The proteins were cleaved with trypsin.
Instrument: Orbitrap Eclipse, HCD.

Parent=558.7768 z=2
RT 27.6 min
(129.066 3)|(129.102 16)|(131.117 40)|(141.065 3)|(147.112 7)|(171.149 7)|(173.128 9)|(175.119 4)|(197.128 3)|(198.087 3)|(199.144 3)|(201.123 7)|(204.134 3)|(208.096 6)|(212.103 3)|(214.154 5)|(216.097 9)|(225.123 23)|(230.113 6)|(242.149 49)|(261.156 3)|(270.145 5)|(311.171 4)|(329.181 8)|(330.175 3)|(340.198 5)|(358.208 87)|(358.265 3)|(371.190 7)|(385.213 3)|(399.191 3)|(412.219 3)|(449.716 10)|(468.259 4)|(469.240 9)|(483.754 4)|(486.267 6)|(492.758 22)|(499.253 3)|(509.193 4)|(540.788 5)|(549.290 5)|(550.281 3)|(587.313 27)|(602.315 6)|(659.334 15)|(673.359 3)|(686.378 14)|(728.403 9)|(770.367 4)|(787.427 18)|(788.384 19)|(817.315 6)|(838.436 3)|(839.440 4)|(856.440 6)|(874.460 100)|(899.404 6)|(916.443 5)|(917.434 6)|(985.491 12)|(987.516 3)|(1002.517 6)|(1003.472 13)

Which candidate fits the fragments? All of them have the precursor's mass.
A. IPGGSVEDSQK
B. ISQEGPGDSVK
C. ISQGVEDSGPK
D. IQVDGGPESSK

B fits best.

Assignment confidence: 99%
Peak labels: 147.11: y1 +K | 602.32: y6 | 659.33: y7 +G | 330.18: y7^2 | 788.38: y8 +E | 916.44: y9 +Q | 1003.47: y10 +S | 201.12: b2 +IS | 329.18: b3 +Q | 129.10: y1-H2O | 770.37: y8-H2O | 899.40: y9-NH3 | 449.72: y9-H2O^2 | 311.17: b3-H2O | 173.13: a2